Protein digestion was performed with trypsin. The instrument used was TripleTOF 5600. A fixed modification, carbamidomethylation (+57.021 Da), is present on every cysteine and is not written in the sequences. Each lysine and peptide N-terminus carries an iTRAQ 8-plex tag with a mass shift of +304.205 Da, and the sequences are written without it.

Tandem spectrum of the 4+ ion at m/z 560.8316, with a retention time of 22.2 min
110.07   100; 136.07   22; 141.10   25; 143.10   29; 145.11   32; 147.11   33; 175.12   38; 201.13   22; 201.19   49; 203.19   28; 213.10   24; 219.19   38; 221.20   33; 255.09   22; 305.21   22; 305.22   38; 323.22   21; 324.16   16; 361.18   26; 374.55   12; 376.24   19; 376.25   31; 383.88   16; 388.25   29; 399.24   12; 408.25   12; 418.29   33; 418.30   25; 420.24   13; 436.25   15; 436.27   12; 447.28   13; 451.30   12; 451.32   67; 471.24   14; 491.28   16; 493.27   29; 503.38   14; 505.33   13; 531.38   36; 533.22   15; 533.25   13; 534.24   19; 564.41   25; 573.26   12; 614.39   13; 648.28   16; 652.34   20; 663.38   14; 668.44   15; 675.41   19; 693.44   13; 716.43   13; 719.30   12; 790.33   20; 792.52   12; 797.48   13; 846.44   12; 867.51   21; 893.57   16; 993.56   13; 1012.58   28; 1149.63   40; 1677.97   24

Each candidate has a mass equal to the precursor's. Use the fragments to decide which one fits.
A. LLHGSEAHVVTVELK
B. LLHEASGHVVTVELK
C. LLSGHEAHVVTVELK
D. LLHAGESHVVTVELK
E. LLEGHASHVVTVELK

LLHEASGHVVTVELK (B). Matched b and y ions per candidate: 12 for A, 14 for B, 11 for C, 12 for D and 11 for E.

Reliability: 99%
Explained peaks:
immonium H: 110.07
tag ion: 305.21
b8+++: 383.88
y4-NH3++: 388.25
b4++: 399.24
b1: 418.30
y5++: 447.28
y1: 451.32
a2: 503.38
b2: 531.38
y2: 564.41
b3: 668.44
y3: 693.44
y4: 792.52
b4: 797.48
y5: 893.57
b7: 1012.58
b8: 1149.63